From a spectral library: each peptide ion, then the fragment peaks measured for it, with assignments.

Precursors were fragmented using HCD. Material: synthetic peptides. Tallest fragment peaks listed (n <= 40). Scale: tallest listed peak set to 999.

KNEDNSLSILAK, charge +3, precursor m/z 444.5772
[110.072,88];[120.081,322];[129.102,999] (y1-18);[130.086,369] (y1-17);[147.113,721] (y1);[155.118,90];[157.134,205] (internal LA-28);[171.113,99];[173.128,745];[175.119,225]
[183.113,115];[185.129,178] (internal LA);[185.165,87];[199.180,163] (internal IL-28);[200.140,205] (y2-18);[201.123,927] (y2-17);[202.082,112] (internal NS);[216.135,92];[218.150,934] (y2);[226.119,121] (b2-17)
[227.175,164] (internal IL);[234.145,145];[244.092,142] (internal NE);[270.145,89];[296.196,153];[314.207,469] (y3-17);[331.234,728] (y3);[335.641,112] (b6-18(2+));[372.186,128] (b3);[380.192,89]
[470.187,85] (b4-17);[487.213,288] (b4);[531.350,796] (y5);[584.230,212] (b5-17);[601.259,170] (b5);[653.250,120];[670.279,156] (b6-18);[671.267,176] (b6-17);[688.289,168] (b6);[792.399,132]
ID confidence: 99%